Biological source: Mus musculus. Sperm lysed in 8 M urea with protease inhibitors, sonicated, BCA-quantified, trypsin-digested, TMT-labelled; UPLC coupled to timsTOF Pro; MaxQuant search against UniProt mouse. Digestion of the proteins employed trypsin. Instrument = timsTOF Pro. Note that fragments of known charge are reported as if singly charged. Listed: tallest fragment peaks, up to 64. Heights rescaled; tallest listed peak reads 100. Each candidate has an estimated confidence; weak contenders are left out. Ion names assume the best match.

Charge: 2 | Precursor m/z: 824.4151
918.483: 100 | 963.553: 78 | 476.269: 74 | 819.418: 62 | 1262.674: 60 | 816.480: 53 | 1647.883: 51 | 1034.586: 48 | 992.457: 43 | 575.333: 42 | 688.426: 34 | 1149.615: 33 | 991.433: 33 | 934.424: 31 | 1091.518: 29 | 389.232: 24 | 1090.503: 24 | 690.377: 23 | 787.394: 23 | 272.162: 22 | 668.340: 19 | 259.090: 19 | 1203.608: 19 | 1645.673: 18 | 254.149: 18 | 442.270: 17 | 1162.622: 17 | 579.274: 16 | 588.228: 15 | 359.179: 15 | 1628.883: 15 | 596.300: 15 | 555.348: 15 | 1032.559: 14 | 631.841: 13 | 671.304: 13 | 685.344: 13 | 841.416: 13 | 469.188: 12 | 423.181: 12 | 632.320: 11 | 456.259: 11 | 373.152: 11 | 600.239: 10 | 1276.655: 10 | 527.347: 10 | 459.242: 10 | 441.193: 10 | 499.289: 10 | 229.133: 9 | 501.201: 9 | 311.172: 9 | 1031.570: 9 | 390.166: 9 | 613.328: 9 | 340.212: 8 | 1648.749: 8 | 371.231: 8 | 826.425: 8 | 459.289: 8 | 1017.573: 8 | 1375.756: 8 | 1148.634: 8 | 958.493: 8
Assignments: 690.377: y6 | 819.418: y7 | 918.483: y8 | 1031.570: y9 | 1162.622: y10 | 1276.655: y11 | 259.090: b2 | 469.188: b4-NH3 | 600.239: b5-NH3
Putative peptide: EELNMIVEEVSSIR - 99%
Precursor error: -1.8 ppm
Backbone bonds with an ion: 7 of 13
Taxon: Mus musculus